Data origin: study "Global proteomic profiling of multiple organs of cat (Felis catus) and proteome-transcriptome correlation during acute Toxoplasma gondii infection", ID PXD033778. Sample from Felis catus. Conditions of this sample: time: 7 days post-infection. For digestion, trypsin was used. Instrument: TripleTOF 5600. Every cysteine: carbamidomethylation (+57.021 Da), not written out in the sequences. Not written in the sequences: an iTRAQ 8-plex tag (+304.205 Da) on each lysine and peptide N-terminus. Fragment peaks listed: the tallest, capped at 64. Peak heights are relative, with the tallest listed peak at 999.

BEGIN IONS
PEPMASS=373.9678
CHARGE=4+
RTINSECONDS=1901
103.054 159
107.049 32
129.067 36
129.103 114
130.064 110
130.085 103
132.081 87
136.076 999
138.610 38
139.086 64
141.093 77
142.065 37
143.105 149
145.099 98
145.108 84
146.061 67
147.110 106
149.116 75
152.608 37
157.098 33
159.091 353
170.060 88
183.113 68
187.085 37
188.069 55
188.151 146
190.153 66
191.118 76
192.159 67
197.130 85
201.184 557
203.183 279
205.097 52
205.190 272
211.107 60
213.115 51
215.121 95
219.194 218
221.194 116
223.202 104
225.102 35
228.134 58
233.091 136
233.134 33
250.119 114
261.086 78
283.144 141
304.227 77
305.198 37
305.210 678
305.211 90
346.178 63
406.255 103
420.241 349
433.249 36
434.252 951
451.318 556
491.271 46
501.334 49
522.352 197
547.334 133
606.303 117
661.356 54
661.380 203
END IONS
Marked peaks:
451.32  y1 +K
522.35  y2 +A
434.25  b1 +E
547.33  b2 +L
661.38  b3 +N
406.26  a1
136.08  imm Y
305.21  tag ion
Sequences that fit:
1. ELNYFAK, probability 95%
Modifications: only the fixed ones
Molecular formula: C56[13C]14H109N15[15N]2O18
Theoretical neutral mass: 1491.8547 Da
Mass error: -8.4 ppm
Share of listed intensity explained: 33%
Backbone bonds with an ion: 5 of 6
Precursor neutral mass: 1491.842 Da
Order not fixed by the main ion series: Y4-F5